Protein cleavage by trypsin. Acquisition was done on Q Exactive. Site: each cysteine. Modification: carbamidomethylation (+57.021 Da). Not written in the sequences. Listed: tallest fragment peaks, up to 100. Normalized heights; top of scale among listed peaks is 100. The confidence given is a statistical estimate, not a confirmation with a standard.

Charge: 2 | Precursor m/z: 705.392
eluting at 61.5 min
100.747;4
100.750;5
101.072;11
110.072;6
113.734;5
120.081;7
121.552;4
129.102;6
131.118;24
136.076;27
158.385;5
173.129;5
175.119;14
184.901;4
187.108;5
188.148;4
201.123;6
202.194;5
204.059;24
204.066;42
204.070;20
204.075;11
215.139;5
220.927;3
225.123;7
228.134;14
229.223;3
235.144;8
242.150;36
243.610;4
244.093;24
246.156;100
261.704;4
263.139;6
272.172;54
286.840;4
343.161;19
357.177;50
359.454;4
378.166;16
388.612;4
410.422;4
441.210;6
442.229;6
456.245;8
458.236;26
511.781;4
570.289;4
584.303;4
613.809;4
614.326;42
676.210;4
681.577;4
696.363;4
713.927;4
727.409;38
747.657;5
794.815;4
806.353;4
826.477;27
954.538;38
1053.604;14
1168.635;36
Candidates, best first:
  IQDVQVIGVPDAR (0.99)
Modified residues: none | Molecular formula: C61H104N18O20 | Calculated mass: 1408.7674 Da | Backbone bonds with an ion: 9 of 12 | Observed mass: 1408.769 Da
Assignments: 175.119: y1, 246.156: y2, 458.236: y4, 614.326: y6, 727.409: y7, 826.477: y8, 954.538: y9, 1053.604: y10, 1168.635: y11, 242.150: b2, 357.177: b3, 456.245: b4, 584.303: b5, 441.210: y4-NH3, 225.123: b2-NH3, 228.134: VQ internal, 244.093: QD internal, 343.161: QDV internal, 442.229: DVQV internal, 101.072: immonium Q